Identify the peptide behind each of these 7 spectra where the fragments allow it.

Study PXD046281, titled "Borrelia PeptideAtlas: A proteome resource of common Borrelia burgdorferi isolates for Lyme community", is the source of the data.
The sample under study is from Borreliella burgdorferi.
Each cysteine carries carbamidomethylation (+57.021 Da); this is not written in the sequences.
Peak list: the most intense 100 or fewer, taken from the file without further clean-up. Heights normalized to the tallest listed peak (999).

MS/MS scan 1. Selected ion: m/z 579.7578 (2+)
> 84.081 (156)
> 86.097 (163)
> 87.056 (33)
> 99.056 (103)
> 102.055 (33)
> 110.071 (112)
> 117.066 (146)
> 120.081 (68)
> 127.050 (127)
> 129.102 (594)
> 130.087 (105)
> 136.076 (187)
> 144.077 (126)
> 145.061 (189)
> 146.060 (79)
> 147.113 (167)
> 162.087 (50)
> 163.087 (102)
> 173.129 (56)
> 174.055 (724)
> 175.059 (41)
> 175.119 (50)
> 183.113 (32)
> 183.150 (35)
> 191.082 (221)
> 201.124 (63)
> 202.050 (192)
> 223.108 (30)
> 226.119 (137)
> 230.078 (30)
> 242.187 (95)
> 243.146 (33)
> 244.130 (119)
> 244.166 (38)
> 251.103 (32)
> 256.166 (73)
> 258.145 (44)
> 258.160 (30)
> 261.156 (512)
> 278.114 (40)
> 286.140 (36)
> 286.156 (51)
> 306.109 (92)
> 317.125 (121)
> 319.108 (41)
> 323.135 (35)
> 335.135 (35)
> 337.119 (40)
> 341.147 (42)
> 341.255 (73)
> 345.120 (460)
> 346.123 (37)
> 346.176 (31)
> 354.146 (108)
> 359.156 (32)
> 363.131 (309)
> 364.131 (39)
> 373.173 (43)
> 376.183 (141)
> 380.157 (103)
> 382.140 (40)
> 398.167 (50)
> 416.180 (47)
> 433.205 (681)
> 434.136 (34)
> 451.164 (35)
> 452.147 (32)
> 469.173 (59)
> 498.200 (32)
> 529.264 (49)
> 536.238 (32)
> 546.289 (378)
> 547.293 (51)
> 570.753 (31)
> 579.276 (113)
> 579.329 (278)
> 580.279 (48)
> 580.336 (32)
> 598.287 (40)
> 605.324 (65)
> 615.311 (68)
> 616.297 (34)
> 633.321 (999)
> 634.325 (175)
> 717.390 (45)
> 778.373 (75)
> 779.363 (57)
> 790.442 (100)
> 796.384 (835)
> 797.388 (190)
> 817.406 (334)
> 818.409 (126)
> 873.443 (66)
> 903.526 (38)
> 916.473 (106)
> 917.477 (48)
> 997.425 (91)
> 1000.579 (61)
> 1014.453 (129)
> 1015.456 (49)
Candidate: (ac)-KN(deam)FSIYDDN, 80%
Labelled peaks: 84.08 is Imm-K-17 | 86.10 is Imm-L/I | 87.06 is Imm-N | 120.08 is Imm-F | 136.08 is Imm-Y | 230.08 is y2-18 | 258.15 is a2 | 286.14 is b2 | 416.18 is b3-17 | 433.21 is b3 | 570.75 is precursor-18(2+) | 605.32 is a5 | 615.31 is b5-18 | 616.30 is b5-17 | 633.32 is b5 | 634.33 is b5 13C | 778.37 is b6-18 | 779.36 is b6-17 | 796.38 is b6 | 797.39 is b6 13C

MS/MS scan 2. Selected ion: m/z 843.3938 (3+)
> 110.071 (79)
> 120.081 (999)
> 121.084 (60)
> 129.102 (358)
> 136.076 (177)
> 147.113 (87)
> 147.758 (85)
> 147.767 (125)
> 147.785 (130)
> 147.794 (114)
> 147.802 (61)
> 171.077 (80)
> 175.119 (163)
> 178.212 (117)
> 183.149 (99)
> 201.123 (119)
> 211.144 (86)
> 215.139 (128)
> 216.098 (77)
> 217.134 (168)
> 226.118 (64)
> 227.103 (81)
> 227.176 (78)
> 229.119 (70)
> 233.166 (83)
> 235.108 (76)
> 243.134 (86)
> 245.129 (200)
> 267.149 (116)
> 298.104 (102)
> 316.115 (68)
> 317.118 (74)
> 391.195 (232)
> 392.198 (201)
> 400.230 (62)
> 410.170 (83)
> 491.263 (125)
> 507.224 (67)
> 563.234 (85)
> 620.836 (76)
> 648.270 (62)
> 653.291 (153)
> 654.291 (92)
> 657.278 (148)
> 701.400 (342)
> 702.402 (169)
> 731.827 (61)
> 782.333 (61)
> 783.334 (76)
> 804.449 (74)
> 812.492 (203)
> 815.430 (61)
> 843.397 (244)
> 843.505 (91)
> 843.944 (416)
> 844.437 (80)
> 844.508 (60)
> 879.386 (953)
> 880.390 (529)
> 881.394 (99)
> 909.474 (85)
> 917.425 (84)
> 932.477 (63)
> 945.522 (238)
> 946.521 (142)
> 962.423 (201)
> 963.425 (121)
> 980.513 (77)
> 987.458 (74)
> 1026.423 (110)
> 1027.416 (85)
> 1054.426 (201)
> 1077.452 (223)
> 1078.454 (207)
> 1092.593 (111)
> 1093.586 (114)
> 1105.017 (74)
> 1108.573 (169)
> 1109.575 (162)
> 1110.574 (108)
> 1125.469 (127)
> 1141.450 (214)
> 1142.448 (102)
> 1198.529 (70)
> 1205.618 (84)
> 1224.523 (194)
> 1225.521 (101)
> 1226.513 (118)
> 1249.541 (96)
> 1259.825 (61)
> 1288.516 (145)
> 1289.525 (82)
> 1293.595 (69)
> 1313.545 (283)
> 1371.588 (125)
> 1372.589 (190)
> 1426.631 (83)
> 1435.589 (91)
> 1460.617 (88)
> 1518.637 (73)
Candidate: KQSFPIPFFFFDM(ox)PEFDSER picked at isotope +1, 99%
Chemical formula: C121H163N25O33S
Labelled peaks: 120.08 is b2-18(2+) | 175.12 is y1 | 391.20 is y3 | 392.20 is int(PFF) | 410.17 is int(FFD) | 491.26 is b4 | 653.29 is y5 | 654.29 is y5 13C | 701.40 is b6 | 702.40 is b6 13C | 782.33 is y6 | 783.33 is y6 13C | 879.39 is y7 | 880.39 is y7 13C | 881.39 is y7 13C2 | 945.52 is b8 | 946.52 is b8 13C | 962.42 is y8-64 | 963.43 is y8-64 13C | 1026.42 is y8 | 1027.42 is y8 13C | 1077.45 is y9-64 | 1078.45 is y9-64 13C | 1092.59 is b9 | 1093.59 is b9 13C | 1141.45 is y9 | 1142.45 is y9 13C | 1224.52 is y10-64 | 1225.52 is y10-64 13C | 1226.51 is y10-64 13C2 | 1288.52 is y10 | 1289.53 is y10 13C | 1371.59 is y11-64 | 1372.59 is y11-64 13C | 1435.59 is y11

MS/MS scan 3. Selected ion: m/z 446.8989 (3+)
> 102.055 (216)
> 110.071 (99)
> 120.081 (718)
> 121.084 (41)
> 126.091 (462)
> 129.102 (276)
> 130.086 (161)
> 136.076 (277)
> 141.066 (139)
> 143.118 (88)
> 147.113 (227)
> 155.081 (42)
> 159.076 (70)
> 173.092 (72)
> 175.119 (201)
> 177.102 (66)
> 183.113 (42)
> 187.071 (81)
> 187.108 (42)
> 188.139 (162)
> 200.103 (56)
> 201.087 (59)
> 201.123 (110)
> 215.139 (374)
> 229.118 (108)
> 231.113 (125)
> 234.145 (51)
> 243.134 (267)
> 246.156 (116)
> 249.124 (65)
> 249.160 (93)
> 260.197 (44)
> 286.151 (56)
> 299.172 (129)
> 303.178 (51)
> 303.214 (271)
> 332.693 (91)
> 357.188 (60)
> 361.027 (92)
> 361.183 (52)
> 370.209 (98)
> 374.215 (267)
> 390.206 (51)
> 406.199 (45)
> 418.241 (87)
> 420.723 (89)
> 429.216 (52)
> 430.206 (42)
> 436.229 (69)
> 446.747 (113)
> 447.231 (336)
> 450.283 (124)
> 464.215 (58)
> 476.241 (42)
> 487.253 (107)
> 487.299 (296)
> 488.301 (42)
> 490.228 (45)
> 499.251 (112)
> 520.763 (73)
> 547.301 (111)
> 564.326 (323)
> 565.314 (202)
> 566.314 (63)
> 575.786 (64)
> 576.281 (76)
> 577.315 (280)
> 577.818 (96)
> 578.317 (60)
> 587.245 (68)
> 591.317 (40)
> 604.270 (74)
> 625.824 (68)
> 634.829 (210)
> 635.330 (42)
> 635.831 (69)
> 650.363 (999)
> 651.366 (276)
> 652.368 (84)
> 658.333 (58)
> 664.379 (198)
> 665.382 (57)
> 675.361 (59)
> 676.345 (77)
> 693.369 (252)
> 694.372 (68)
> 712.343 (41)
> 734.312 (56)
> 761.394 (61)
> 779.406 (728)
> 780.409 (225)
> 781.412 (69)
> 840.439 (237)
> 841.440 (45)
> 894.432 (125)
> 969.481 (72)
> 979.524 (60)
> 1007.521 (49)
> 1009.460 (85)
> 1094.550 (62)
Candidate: (ac)-KQAEFENFRK, 99%
Chemical formula: C60H91N17O18
Labelled peaks: 102.06 is Imm-E | 120.08 is Imm-F | 121.08 is Imm-F 13C | 129.10 is y1-18 | 130.09 is y1-17 | 143.12 is a1 | 147.11 is y1 | 299.17 is b2 | 303.21 is y2 | 370.21 is b3 | 420.72 is y6(2+) | 450.28 is y3 | 476.24 is y7-18(2+) | 499.25 is b4 | 520.76 is y8(2+) | 547.30 is y4-17 | 564.33 is y4 | 575.79 is y9-18(2+) | 576.28 is y9-17(2+) | 675.36 is y5-18 | 676.35 is y5-17 | 693.37 is y5 | 694.37 is y5 13C | 840.44 is y6 | 841.44 is y6 13C | 969.48 is y7

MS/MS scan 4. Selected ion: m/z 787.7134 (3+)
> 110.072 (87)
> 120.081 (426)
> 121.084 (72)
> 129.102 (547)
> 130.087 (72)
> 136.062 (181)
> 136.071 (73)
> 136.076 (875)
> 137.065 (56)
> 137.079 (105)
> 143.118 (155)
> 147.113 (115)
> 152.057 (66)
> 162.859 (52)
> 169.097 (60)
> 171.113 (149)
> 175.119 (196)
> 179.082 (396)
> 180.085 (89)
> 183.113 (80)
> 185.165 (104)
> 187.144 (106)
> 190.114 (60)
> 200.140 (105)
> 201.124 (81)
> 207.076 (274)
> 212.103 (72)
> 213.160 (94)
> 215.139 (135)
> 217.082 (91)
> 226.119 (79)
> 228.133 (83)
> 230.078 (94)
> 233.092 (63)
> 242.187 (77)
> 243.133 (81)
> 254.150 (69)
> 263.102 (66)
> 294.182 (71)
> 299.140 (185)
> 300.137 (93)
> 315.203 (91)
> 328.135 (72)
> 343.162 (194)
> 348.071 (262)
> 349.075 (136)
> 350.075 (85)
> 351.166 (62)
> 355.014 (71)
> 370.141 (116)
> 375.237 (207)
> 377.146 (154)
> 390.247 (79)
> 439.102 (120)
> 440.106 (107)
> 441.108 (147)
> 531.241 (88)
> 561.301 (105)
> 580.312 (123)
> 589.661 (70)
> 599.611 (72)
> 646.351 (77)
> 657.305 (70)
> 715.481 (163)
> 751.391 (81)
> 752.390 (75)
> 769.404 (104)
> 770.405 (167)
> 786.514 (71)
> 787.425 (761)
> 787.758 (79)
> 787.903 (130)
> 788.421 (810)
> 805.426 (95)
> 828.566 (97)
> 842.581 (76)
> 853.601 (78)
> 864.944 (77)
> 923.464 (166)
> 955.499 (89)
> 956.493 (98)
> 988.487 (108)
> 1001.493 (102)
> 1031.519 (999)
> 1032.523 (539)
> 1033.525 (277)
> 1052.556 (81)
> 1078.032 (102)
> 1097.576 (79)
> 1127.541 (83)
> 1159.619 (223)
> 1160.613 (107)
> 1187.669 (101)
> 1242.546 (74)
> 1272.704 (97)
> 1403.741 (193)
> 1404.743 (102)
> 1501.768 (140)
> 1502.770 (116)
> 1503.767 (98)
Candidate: not identified

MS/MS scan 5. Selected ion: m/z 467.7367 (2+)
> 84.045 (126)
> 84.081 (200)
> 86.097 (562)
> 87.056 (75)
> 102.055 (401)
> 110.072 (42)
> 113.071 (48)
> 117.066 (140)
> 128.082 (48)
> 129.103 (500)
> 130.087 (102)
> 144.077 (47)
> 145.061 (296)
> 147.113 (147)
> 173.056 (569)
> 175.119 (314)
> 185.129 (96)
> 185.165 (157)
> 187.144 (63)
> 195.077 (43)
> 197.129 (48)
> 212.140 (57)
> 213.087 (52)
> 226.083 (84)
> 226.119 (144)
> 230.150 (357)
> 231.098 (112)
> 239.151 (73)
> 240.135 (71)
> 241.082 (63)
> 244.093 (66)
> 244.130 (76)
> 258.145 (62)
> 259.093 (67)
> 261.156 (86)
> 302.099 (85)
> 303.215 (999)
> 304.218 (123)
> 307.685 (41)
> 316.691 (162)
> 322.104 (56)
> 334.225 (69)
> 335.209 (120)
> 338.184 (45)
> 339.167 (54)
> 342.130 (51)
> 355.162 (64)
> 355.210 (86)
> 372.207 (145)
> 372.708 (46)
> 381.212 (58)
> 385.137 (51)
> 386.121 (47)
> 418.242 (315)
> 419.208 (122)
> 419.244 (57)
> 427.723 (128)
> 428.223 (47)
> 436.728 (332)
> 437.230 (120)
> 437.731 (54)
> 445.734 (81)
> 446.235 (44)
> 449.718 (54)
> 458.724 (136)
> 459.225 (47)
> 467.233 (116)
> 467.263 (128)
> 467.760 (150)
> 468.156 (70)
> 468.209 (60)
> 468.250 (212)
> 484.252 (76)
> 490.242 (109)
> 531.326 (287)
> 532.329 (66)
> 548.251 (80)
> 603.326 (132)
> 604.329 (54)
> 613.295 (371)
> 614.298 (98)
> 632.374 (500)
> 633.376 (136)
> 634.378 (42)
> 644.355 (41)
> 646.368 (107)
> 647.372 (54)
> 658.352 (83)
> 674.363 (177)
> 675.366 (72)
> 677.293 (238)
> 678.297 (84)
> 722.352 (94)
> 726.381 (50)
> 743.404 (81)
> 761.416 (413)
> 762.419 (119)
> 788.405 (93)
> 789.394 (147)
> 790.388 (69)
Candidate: (ac)-EETLDKR picked at isotope +2, 90%
Chemical formula: C38H65N11O16
Labelled peaks: 84.05 is Imm-E-18 | 84.08 is Imm-K-17 | 86.10 is Imm-L/I | 102.06 is Imm-E | 175.12 is y1 | 303.22 is y2 | 304.22 is y2 13C | 307.69 is y5-18(2+) | 316.69 is y5(2+) | 372.21 is y6-18(2+) | 372.71 is y6-18(2+) 13C | 381.21 is y6(2+) | 418.24 is y3 | 419.24 is y3 13C | 531.33 is y4 | 532.33 is y4 13C | 632.37 is y5 | 633.38 is y5 13C | 634.38 is y5 13C2 | 743.40 is y6-18 | 761.42 is y6 | 762.42 is y6 13C

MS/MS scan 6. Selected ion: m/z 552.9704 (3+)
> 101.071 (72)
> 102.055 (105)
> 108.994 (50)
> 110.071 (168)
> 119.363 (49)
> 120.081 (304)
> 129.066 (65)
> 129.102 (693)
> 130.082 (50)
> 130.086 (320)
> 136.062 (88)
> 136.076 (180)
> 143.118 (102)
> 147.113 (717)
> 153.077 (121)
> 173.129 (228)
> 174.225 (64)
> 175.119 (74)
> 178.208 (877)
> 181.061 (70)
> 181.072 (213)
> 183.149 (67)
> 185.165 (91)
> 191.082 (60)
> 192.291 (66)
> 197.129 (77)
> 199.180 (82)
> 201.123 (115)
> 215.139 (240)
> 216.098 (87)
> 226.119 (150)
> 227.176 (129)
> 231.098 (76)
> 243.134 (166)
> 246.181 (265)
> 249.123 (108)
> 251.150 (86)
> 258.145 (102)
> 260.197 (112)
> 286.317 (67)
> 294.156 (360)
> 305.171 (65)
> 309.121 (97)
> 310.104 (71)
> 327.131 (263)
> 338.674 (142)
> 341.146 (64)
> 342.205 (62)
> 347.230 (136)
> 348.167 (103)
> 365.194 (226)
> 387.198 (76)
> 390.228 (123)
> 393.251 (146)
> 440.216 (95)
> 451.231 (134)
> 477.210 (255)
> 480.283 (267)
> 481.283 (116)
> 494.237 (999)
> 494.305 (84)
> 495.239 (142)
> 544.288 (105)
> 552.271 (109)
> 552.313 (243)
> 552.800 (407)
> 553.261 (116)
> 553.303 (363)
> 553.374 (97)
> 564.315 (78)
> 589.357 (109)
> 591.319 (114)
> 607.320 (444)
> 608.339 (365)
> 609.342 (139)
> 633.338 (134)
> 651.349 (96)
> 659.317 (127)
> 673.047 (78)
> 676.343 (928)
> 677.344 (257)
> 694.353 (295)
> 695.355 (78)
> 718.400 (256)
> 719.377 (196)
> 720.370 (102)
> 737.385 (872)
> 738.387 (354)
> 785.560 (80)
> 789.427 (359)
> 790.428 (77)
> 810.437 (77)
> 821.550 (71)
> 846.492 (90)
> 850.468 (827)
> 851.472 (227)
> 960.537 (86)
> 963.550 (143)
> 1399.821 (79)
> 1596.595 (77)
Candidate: (ac)-HLAEISLLEQSFVK picked at isotope +1, 99%
Chemical formula: C76H122N18O23
Labelled peaks: 101.07 is Imm-Q | 102.06 is Imm-E | 110.07 is Imm-H | 120.08 is Imm-F | 129.10 is y1-18 | 130.09 is y1-17 | 147.11 is y1 | 197.13 is y3(2+) | 246.18 is y2 | 393.25 is y3 | 480.28 is y4 | 481.28 is y4 13C | 591.32 is y5-17 | 608.34 is y5 | 609.34 is y5 13C | 719.38 is y6-18 | 720.37 is y6-18 13C | 737.39 is y6 | 738.39 is y6 13C | 850.47 is y7 | 851.47 is y7 13C | 963.55 is y8

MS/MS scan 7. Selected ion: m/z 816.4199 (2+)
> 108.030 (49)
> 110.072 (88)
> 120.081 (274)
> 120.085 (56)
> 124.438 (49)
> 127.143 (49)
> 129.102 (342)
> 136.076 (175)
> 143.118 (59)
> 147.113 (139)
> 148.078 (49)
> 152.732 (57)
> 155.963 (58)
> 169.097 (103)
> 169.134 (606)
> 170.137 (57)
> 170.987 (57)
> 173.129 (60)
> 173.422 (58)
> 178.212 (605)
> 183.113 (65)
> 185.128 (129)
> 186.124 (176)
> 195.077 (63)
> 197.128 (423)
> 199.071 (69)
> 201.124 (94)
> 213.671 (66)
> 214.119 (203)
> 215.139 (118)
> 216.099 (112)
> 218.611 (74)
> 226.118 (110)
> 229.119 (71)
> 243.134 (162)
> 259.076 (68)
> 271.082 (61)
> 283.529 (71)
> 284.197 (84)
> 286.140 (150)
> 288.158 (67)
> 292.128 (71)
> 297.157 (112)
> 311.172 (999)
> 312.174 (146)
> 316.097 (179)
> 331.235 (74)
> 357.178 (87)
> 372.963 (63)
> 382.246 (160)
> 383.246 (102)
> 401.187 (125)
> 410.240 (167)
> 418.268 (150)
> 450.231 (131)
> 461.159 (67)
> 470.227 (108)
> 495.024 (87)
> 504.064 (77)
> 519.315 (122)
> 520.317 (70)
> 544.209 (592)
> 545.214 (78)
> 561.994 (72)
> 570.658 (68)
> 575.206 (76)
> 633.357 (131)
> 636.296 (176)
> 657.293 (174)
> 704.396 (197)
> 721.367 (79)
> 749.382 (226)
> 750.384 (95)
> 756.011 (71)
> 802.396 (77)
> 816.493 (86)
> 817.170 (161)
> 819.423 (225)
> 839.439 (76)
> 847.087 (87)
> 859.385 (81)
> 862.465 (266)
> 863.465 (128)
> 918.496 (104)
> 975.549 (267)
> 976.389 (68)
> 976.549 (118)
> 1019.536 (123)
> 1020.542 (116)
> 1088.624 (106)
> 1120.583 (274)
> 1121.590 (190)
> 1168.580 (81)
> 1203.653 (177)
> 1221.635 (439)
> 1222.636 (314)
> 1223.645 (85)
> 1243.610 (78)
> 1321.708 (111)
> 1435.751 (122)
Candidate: unassigned